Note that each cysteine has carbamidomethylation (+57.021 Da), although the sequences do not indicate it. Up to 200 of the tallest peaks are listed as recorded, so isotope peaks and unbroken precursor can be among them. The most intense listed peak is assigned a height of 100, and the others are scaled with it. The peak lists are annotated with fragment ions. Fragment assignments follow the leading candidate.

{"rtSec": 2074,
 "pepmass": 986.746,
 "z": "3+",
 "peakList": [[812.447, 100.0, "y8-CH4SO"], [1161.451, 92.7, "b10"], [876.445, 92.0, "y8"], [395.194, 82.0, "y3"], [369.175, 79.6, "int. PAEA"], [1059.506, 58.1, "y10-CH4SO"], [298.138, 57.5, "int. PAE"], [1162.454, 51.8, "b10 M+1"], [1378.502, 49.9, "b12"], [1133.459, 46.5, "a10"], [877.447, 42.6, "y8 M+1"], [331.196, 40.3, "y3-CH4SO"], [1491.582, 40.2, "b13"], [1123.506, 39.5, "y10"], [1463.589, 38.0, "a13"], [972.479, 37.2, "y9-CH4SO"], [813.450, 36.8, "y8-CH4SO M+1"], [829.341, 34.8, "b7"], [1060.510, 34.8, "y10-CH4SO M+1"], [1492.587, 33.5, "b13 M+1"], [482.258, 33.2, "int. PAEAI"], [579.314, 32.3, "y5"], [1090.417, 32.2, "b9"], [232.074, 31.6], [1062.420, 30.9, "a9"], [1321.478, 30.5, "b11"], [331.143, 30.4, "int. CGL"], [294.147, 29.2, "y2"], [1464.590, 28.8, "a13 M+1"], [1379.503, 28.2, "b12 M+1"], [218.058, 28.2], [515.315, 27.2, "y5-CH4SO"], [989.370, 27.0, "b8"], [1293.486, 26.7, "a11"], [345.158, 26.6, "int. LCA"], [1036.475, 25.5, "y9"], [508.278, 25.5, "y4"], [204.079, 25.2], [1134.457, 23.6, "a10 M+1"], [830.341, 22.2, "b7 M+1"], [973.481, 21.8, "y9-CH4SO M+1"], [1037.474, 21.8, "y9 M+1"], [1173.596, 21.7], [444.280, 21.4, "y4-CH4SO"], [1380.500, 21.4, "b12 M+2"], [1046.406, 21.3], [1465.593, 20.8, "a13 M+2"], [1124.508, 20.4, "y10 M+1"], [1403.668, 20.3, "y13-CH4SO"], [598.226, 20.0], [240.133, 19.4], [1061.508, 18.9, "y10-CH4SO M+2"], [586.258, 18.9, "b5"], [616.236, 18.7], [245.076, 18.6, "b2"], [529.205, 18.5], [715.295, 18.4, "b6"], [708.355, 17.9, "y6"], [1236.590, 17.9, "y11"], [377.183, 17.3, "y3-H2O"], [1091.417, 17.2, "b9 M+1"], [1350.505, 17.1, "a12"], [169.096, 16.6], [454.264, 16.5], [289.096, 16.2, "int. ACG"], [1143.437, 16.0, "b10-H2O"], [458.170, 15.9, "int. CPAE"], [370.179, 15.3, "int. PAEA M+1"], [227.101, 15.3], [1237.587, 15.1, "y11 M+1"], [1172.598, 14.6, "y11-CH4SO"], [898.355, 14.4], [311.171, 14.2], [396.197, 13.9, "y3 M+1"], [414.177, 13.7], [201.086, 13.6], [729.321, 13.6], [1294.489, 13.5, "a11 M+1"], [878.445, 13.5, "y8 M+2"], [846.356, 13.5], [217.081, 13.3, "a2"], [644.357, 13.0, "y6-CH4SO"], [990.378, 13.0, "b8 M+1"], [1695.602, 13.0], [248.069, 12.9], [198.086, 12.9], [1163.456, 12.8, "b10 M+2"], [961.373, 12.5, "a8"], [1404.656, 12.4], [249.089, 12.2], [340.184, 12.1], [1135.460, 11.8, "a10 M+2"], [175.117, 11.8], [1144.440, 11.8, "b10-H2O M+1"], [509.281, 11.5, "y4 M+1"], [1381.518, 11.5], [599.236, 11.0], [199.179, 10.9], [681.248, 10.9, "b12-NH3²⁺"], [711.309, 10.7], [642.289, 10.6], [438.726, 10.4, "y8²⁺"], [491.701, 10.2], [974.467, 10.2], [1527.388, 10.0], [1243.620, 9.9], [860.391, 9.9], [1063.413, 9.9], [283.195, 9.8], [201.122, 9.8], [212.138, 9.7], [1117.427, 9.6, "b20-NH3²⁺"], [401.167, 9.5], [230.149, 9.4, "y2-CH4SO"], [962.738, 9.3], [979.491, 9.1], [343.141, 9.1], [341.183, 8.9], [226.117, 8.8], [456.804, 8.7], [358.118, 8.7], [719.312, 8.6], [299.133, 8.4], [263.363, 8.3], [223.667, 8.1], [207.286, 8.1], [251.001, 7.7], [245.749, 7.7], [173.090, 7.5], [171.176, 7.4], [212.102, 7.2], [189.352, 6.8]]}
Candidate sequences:
1) DEQGRENCTACGLCALSCPAEAITM(ox)K - 0.99
Mods: oxidation on M25
Chemical formula: C115H192N36O45S5
Bond coverage: 19 of 25
Protein: NADH-quinone oxidoreductase subunit I (nuoI, A5FKJ9)
Measured neutral mass: 2957.216 Da

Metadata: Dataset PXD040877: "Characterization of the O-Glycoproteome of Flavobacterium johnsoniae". The sample material stems from Flavobacterium johnsoniae UW101. Sample details: strain: UW101; material: soluble fraction; extract: SDS-PAGE gel bands, trypsin digest. For digestion, trypsin was used. Instrument | Orbitrap Fusion Lumos.